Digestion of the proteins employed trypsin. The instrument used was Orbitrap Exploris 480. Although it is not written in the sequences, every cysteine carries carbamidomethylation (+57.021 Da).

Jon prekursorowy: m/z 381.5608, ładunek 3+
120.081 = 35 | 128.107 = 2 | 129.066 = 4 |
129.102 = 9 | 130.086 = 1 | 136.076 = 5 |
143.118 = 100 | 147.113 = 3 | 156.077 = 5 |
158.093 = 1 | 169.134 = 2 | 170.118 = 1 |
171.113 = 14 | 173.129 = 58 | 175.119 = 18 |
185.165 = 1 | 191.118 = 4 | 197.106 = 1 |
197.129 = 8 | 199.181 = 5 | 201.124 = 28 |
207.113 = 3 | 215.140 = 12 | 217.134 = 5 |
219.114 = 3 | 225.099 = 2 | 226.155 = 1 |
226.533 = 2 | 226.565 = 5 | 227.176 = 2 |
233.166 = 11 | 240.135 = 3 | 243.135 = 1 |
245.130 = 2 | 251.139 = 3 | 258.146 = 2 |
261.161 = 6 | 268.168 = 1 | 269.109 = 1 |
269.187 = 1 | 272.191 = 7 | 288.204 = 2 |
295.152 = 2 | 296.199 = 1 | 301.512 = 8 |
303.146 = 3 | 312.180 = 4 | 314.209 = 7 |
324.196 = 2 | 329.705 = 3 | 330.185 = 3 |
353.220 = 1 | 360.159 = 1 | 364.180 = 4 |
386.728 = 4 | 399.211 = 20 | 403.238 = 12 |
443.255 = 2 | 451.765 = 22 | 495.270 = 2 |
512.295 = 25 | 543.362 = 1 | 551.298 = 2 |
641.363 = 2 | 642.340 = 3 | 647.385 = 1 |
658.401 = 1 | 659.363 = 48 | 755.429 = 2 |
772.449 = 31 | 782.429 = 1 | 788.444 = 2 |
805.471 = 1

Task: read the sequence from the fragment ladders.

Precursor m/z 381.5608 at 3+ works out to 1141.661 Da neutral mass.

y-ion series, C-terminus onward, starting at 19.018 (water plus a proton):
y1 175.119: +156.101 = R
y2 312.180: +137.061 = H
y3 399.211: +87.031 = S
y4 512.295: +113.084 = L/I
y5 659.363: +147.068 = F
y6 772.449: +113.086 = L/I
Remaining mass between the last y ion and MH+: 370.22 = an unresolved gap

b fragments, read from the N-terminus, starting with one proton (1.007):
b2 171.113: +170.106 = a gap (could be A + V, or G + L/I, in either order)
b3 258.146: +87.033 = S

Between the cleavages of b 258.146 and y 772.449, by the precursor mass: 113.08 = L/I

These steps get as far as {170.106}SLLFLSHR, leaving the gaps open. Read L as L or I.

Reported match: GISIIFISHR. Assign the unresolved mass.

170.106: GI, 170.106 by calculation
Calculated mass 1141.661 Da; observed 1141.661 Da.

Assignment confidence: high
Fragment matches: y(1) = 175.12; y(2) = 312.18; y(3) = 399.21; y(4) = 512.30; y(5) = 659.36; y(5)++ = 330.19; y(6) = 772.45; y(6)++ = 386.73; b(2) = 171.11; b(3) = 258.15; y(1)-NH3 = 158.09; y(2)-NH3 = 295.15; y(4)-NH3 = 495.27; y(5)-NH3 = 642.34; y(6)-NH3 = 755.43; b(3)-H2O = 240.14; b(4)-H2O = 353.22; a(2) = 143.12; int(IS-CO) = 173.13; int(II-CO) = 199.18; int(IS) = 201.12; int(SH) = 225.10; int(II) = 227.18; int(IF-CO) = 233.17; int(IF) = 261.16; int(ISI-H2O) = 296.20; int(ISI) = 314.21; imm F = 120.08